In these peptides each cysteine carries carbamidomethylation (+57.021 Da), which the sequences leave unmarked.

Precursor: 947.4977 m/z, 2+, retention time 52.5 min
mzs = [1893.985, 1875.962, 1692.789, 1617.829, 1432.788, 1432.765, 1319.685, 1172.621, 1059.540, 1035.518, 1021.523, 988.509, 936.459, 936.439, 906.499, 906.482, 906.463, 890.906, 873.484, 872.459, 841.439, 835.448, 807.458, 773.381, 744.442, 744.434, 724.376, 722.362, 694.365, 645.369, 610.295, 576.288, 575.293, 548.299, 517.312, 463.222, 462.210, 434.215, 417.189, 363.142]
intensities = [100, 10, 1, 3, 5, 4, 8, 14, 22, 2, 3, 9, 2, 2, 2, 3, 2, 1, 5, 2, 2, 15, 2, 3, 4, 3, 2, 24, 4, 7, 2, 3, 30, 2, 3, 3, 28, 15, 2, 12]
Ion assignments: b3 = 363.142, a4 = 434.215, b4 = 462.210, y5 = 517.312, b5 = 575.293, y6 = 645.369, a6 = 694.365, b6 = 722.362, y7 = 744.434, b7 = 835.448, y8 = 873.484, b8 = 906.482, y9 = 988.509, b9 = 1021.523, y10 = 1059.540, y11 = 1172.621, y12 = 1319.685, y13 = 1432.788, precursor = 1893.985
Potential peptides:
1) (pyro)-QHNVLFIADEVQTGIAR (0.99)
Mods: cyclisation to pyroglutamate on the N-terminus
Molecular formula: C84H132N24O26
Theoretical neutral mass: 1892.9745 Da
Precursor mass error: +3.4 ppm
Share of listed intensity explained: 85%
From protein: ornithine aminotransferase (rocD, A0A3M7TM28)
Observed mass: 1892.981 Da

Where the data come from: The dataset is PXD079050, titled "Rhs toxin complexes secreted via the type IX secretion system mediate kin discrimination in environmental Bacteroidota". Sample species: Chryseobacterium nematophagum. The study asks how Rhs toxin complexes (RtnA, RtnB, RtnC) of Chryseobacterium nematophagum are secreted and whether secretion depends on the type IX secretion system. Culture supernatant proteins (secretomes) from wild type and a T9SS mutant were compared by label-free proteomics, three replicates each. Sample details: material: culture supernatant (secreted proteins); time: overnight culture; extract: TCA precipitation. Cleaved with trypsin. These spectra were measured on timsTOF HT.